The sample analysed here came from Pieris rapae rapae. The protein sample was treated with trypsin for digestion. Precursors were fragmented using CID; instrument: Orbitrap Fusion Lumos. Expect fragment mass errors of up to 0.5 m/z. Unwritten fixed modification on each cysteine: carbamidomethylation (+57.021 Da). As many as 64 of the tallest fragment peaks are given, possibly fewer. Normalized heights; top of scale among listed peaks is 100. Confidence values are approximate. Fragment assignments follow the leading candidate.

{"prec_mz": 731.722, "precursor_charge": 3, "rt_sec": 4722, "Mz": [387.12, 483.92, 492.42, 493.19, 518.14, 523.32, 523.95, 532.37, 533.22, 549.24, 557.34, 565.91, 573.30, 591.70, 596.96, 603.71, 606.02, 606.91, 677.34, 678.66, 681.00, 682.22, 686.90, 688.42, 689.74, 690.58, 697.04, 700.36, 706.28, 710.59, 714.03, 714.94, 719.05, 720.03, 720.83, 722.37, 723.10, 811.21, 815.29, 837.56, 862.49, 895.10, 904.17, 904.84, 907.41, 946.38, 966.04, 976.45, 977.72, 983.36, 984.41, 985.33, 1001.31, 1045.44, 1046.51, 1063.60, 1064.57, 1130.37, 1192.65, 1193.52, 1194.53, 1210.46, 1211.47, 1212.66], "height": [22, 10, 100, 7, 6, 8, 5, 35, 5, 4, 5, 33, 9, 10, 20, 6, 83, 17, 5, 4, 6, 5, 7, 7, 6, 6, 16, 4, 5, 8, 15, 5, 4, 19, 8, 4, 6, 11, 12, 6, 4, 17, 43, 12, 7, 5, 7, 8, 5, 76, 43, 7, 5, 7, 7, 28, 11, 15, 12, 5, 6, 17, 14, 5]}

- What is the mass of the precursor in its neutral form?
  2192.144 Da, which is the difference m/z − 1.00728 multiplied by 3.

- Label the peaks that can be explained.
  387.12  y3
492.42  y8 2+
523.32  b10-H2O 2+
532.37  b10 2+
565.91  y9 2+
573.30  y4
596.96  b11-H2O 2+
606.02  b11 2+
689.74  b13 2+
700.36  y12 2+
706.28  b6-NH3
811.21  b15 2+
815.29  y6
862.49  y15 2+
895.10  b16-H2O 2+
904.17  b16 2+
907.41  b8
976.45  y17 2+
983.36  y8
984.41  y8 M+1
1046.51  b10-NH3
1063.60  b10
1064.57  b10 M+1
1130.37  y9
1192.65  b11-H2O
1193.52  b11-H2O M+1

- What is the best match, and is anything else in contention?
  ELINRPALGVFPAQNWPDR
ID confidence: 99%
Could also be: none in contention

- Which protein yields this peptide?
  (S)-3-amino-2-methylpropionate transaminase (PIBRA_LOCUS8488, A0A9P0TJW4, Pieris brassicae), residues 116 to 134.

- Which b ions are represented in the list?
  b8, b10, b11, b13, b15 and b16.

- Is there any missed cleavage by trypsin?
  Zero.

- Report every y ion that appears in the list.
  y3, y4, y6, y8, y9, y12, y15 and y17.